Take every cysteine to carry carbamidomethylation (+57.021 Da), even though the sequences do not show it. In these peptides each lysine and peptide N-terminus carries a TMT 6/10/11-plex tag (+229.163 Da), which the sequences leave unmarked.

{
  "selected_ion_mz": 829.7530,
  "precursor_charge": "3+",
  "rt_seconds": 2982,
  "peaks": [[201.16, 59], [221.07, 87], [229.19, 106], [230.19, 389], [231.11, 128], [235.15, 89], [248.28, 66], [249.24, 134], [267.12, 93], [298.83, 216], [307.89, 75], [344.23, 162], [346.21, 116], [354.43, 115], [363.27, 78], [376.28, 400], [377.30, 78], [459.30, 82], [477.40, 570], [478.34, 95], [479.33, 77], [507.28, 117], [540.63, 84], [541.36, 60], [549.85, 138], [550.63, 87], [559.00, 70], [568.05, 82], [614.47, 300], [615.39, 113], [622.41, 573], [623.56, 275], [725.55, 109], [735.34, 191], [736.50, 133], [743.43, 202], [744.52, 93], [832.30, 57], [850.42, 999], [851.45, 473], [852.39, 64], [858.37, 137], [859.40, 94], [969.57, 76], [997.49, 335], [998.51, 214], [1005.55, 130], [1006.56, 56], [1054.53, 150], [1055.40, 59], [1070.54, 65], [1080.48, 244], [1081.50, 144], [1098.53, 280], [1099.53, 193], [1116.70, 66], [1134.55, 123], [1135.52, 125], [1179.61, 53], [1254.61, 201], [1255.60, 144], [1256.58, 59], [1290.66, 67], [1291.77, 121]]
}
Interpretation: NYDLDFTVGVEFDEHTK
P(correct): 0.99
Molecular formula: C107[13C]8H169N23[15N]2O36 | Mass error: +0.0 ppm | Bonds covered: 16 of 16
Peak assignments: y3^2 at 307.89, b1 at 344.23, y1 at 376.28, y1 13C at 377.30, y2-H2O at 459.30, y2 at 477.40, y2 13C at 478.34, b2 at 507.28, b7^2 at 549.85, y7^2 at 568.05, y3 at 614.47, y3 13C at 615.39, b3 at 622.41, b3 13C at 623.56, b4 at 735.34, y4 at 743.43, y4 13C at 744.52, b5 at 850.42, b5 13C at 851.45, y5 at 858.37, y5 13C at 859.40, a6 at 969.57, b6 at 997.49, b6 13C at 998.51, y6 at 1005.55, y6 13C at 1006.56, a7 at 1070.54, b7-H2O at 1080.48, b7 at 1098.53, b7 13C at 1099.53, y7-H2O at 1116.70, y7 at 1134.55, b8-H2O at 1179.61, b9 at 1254.61, b9 13C at 1255.60, y9 at 1290.66

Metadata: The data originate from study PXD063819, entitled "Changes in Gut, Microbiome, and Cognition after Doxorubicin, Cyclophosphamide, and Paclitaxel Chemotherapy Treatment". The origin of the sample is Mus musculus. Proteolysis: trypsin. The spectra were recorded on Orbitrap Eclipse. Fragment tolerance: 0.5 m/z.